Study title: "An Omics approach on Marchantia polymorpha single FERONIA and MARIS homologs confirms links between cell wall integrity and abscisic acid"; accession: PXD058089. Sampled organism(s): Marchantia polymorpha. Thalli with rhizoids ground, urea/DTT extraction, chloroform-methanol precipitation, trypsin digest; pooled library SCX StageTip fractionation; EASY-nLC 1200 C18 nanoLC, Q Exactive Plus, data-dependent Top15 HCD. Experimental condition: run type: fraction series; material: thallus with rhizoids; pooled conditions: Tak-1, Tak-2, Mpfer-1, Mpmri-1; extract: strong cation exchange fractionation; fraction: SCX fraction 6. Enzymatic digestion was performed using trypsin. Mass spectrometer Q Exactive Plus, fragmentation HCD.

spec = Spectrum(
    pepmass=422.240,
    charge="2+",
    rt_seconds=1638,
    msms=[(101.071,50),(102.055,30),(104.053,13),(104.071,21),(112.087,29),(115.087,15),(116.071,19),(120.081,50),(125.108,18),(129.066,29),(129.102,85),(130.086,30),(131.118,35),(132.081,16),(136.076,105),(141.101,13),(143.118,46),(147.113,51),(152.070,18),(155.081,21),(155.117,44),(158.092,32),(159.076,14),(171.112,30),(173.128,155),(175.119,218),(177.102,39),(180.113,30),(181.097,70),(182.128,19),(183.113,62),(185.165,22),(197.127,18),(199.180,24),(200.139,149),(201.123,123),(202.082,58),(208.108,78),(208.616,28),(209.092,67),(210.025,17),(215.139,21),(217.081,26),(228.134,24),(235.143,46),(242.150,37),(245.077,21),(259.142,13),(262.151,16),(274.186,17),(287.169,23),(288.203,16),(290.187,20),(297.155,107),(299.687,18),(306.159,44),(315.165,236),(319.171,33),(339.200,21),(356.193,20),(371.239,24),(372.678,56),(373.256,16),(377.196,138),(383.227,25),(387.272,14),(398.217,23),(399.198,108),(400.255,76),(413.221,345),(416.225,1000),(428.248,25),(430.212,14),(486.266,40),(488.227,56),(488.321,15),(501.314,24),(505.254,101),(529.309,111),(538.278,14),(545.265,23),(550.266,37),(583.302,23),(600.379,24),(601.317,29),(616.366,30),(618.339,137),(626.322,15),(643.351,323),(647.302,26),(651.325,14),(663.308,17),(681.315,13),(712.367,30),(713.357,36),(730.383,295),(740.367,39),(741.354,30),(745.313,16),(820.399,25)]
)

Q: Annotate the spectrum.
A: 112.087 -> immonium R-NH3, 155.081 -> int. PG, 158.092 -> y1-NH3, 173.128 -> a2, 175.119 -> y1, 183.113 -> b2-H2O, 200.139 -> int. NI-CO, 201.123 -> b2, 202.082 -> int. SN, 208.616 -> y4²⁺, 228.134 -> int. NI, 262.151 -> y2, 287.169 -> a3, 297.155 -> b3-H2O, 315.165 -> b3, 319.171 -> y3, 398.217 -> y4-H2O, 399.198 -> y4-NH3, 400.255 -> a4, 416.225 -> y4, 428.248 -> b4, 529.309 -> y5, 626.322 -> y6-NH3, 643.351 -> y6, 712.367 -> y7-H2O, 713.357 -> y7-NH3, 730.383 -> y7

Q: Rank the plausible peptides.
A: LSNIPGSR
Confidence in the match: high, 90%
Alternatives: none

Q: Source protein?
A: CRM domain-containing protein (Mp_3g06280, A0AAF6AXZ3), residues 470 to 477 (not unique: other genes encoding it, 1).

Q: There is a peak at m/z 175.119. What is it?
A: The peak at m/z 175.119 is the ion y1, which here means the last residue (R), charge 1+.

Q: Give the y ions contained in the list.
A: y1, y2, y3, y4, y5, y6 and y7.